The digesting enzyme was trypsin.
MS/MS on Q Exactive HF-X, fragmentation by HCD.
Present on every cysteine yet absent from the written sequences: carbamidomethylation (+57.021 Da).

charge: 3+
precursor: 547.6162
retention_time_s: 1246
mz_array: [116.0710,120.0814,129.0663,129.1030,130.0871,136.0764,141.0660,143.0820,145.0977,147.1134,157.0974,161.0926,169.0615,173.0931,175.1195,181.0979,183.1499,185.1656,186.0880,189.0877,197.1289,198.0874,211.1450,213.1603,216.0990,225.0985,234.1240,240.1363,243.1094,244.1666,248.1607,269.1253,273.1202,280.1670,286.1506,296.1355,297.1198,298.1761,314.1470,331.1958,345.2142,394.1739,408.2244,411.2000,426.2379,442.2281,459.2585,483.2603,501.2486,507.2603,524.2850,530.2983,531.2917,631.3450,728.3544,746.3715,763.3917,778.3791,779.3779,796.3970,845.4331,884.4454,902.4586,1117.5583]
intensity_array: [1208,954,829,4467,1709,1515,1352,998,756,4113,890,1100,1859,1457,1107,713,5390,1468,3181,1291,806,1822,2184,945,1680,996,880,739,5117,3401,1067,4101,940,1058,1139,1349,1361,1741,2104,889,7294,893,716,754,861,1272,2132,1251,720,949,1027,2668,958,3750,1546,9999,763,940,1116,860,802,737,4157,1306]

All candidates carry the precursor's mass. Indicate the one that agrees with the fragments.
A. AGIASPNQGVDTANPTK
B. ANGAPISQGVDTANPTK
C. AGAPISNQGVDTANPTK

Option B: ANGAPISQGVDTANPTK. Matched b and y ion counts: 11 for A, 16 for B and 11 for C.

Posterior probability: 0.99
What each peak is:
147.1134: y1
248.1607: y2
345.2142: y3
459.2585: y4
530.2983: y5
631.3450: y6
746.3715: y7
845.4331: y8
902.4586: y9
1117.5583: y11
186.0880: b2
243.1094: b3
314.1470: b4
411.2000: b5
524.2850: b6
796.3970: b9
129.1030: y1-H2O
130.0871: y1-NH3
116.0710: y2-NH3++
442.2281: y4-NH3
728.3544: y7-H2O
884.4454: y9-H2O
169.0615: b2-NH3
225.0985: b3-H2O
296.1355: b4-H2O
297.1198: b4-NH3
394.1739: b5-NH3
507.2603: b6-NH3
779.3779: b9-NH3
286.1506: a4
129.0663: GA internal
145.0977: TA-CO internal
157.0974: GV internal
173.0931: TA internal
183.1499: PI-CO internal
198.0874: SQ-H2O internal
211.1450: PI internal
216.0990: SQ internal
273.1202: SQG internal
280.1670: PIS-H2O internal
298.1761: PIS internal
426.2379: PISQ internal
483.2603: PISQG internal